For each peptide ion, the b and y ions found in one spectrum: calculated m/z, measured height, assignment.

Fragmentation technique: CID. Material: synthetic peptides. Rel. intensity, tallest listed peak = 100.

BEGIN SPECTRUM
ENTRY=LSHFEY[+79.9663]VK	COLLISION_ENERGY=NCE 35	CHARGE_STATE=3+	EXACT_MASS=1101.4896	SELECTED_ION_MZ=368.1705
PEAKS
picco 307.6503 int. 1 = b5++
picco 338.1823 int. 2 = b3
picco 383.1646 int. 3 = y5++
picco 451.6940 int. 4 = y6++
picco 489.2109 int. 4 = y3
picco 495.2101 int. 100 = y7++
picco 618.2535 int. 1 = y4
picco 765.3219 int. 3 = y5
END SPECTRUM

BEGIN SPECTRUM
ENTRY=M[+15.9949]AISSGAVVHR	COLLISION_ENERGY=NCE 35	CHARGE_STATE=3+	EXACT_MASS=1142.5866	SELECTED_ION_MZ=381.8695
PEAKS
picco 156.5926 int. 3 = y2++
picco 175.1190 int. 8 = y1
picco 206.1268 int. 9 = y3++
picco 219.0798 int. 19 = b2
picco 255.6610 int. 13 = y4++
picco 291.1795 int. 3 = y5++
picco 312.1779 int. 20 = y2
picco 319.6903 int. 21 = y6++
picco 332.1638 int. 21 = b3
picco 363.2063 int. 26 = y7++
picco 406.7223 int. 100 = y8++
picco 411.2463 int. 43 = y3
picco 419.1959 int. 2 = b4
picco 463.2643 int. 76 = y9++
picco 485.2448 int. 4 = b10++
picco 498.7829 int. 21 = y10++
picco 506.2279 int. 6 = b5
picco 510.3147 int. 11 = y4
picco 563.2494 int. 4 = b6
picco 581.3518 int. 2 = y5
picco 634.2865 int. 13 = b7
picco 638.3733 int. 3 = y6
picco 725.4053 int. 1 = y7
picco 733.3549 int. 3 = b8
END SPECTRUM

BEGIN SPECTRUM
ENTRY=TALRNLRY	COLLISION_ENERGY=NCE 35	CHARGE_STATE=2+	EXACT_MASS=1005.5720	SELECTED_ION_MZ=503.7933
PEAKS
picco 173.0921 int. 11 = b2
picco 182.0812 int. 16 = y1
picco 413.2563 int. 100 = b7++
picco 442.2773 int. 11 = b4
picco 451.2664 int. 11 = y3
picco 453.2694 int. 5 = y7++
picco 556.3202 int. 5 = b5
picco 565.3093 int. 21 = y4
picco 669.4042 int. 16 = b6
END SPECTRUM

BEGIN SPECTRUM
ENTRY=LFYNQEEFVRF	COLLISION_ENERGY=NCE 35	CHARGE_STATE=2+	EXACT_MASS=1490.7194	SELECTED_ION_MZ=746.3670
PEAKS
picco 261.1598 int. 13 = b2
picco 322.1874 int. 54 = y2
picco 421.2558 int. 18 = y3
picco 424.2231 int. 7 = b3
picco 477.7376 int. 3 = y7++
picco 534.7591 int. 4 = y8++
picco 538.2660 int. 4 = b4
picco 568.3242 int. 39 = y4
picco 616.2908 int. 45 = y9++
picco 663.8275 int. 100 = b10++
picco 666.3246 int. 15 = b5
picco 689.8250 int. 12 = y10++
picco 697.3668 int. 28 = y5
picco 795.3672 int. 6 = b6
picco 826.4094 int. 35 = y6
picco 924.4098 int. 12 = b7
picco 954.4680 int. 23 = y7
picco 1068.5109 int. 40 = y8
picco 1071.4781 int. 10 = b8
picco 1170.5466 int. 41 = b9
picco 1231.5742 int. 44 = y9
END SPECTRUM

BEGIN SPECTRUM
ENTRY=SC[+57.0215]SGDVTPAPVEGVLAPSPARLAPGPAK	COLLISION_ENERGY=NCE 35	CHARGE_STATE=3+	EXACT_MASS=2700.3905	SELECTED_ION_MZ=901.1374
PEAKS
picco 489.2982 int. 3 = y10++
picco 507.1504 int. 3 = b5
picco 581.3406 int. 2 = y12++
picco 606.2188 int. 5 = b6
picco 616.8591 int. 2 = y13++
picco 707.2665 int. 9 = b7
picco 865.5016 int. 1 = y18++
picco 875.3564 int. 1 = b9
picco 914.0280 int. 5 = y19++
picco 949.5466 int. 3 = y20++
picco 998.0729 int. 100 = y21++
picco 1048.5968 int. 71 = y22++
picco 1098.1310 int. 17 = y23++
picco 1155.6444 int. 5 = y24++
picco 1161.6738 int. 1 = y12
picco 1184.1552 int. 9 = y25++
picco 1227.6711 int. 23 = y26++
END SPECTRUM

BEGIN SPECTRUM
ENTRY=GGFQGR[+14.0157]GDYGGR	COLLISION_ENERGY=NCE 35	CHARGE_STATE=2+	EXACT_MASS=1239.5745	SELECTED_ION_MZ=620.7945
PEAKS
picco 262.1186 int. 1 = b3
picco 289.1619 int. 1 = y3
picco 390.1772 int. 2 = b4
picco 426.2096 int. 2 = y8++
picco 447.1987 int. 2 = b5
picco 452.2252 int. 100 = y4
picco 490.2389 int. 1 = y9++
picco 533.7387 int. 1 = b11++
picco 563.7731 int. 3 = y10++
picco 567.2521 int. 3 = y5
picco 592.2838 int. 12 = y11++
picco 624.2736 int. 3 = y6
picco 789.3638 int. 95 = b8
picco 952.4272 int. 3 = b9
picco 1009.4486 int. 2 = b10
picco 1066.4701 int. 5 = b11
END SPECTRUM

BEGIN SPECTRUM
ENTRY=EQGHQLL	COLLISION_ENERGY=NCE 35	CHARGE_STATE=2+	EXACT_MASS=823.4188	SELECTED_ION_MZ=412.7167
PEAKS
picco 132.1019 int. 100 = y1
picco 245.1860 int. 24 = y2
picco 258.1085 int. 10 = b2
picco 347.1694 int. 67 = b6++
picco 373.2445 int. 10 = y3
picco 567.3250 int. 48 = y5
picco 580.2474 int. 5 = b5
picco 693.3315 int. 33 = b6
END SPECTRUM

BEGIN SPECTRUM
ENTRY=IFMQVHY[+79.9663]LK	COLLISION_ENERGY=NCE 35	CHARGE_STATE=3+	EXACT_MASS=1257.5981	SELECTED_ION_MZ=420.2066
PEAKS
picco 147.1128 int. 2 = y1
picco 260.1969 int. 2 = y2
picco 261.1598 int. 15 = b2
picco 370.1806 int. 2 = y5++
picco 392.2002 int. 9 = b3
picco 434.2098 int. 2 = y6++
picco 499.7301 int. 95 = y7++
picco 500.2115 int. 52 = b7++
picco 503.2265 int. 2 = y3
picco 573.2643 int. 100 = y8++
picco 640.2855 int. 2 = y4
picco 739.3539 int. 2 = y5
END SPECTRUM

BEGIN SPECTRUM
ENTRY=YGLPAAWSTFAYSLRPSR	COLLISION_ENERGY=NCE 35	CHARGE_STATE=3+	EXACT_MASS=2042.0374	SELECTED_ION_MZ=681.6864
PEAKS
picco 221.0921 int. 2 = b2
picco 334.1761 int. 5 = b3
picco 573.3031 int. 2 = b6
picco 599.3224 int. 1 = y10++
picco 642.8384 int. 6 = y11++
picco 735.8781 int. 10 = y12++
picco 771.3966 int. 7 = y13++
picco 806.9152 int. 4 = y14++
picco 855.4415 int. 100 = y15++
picco 911.9836 int. 3 = y16++
picco 940.4943 int. 4 = y17++
END SPECTRUM